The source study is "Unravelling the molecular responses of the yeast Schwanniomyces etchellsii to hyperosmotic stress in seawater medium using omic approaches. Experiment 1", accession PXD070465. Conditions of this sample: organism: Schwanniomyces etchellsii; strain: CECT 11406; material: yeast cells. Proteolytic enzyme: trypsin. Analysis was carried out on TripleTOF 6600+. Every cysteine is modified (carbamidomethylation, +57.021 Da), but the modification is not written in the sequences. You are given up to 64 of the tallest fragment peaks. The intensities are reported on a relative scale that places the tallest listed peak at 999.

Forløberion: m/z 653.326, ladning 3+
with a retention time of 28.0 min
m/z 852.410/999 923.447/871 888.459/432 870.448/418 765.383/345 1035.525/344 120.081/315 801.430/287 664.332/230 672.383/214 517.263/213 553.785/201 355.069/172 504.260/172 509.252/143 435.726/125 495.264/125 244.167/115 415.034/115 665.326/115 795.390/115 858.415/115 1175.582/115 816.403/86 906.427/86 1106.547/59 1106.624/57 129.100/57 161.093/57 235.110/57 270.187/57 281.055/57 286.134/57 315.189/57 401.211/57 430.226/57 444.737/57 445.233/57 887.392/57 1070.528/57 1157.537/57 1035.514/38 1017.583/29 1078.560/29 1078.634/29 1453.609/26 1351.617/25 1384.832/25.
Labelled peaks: 852.410 (y8) | 923.447 (y9) | 888.459 (b8) | 870.448 (b8-H2O) | 765.383 (y7) | 1035.525 (b9) | 120.081 (F immonium) | 801.430 (b7) | 664.332 (y6) | 672.383 (b6) | 517.263 (y5) | 553.785 (b10(2+)) | 509.252 (b9-H2O(2+)) | 435.726 (b8-H2O(2+)) | 244.167 (y2) | 1175.582 (b11-H2O) | 906.427 (b17(2+)) | 1106.547 (b10) | 235.110 (SF internal) | 270.187 (b2) | 401.211 (b7(2+)) | 430.226 (y4) | 444.737 (b8(2+)) | 1070.528 (y10) | 1157.537 (y11)
Best hit: IRFPSAESFASTFSDAPK
Estimated probability: 0.99
Alternative assignments: none close
Calculated mass: 1956.9581 Da | Bond coverage: 12 of 17 | Neutral mass: 1956.956 Da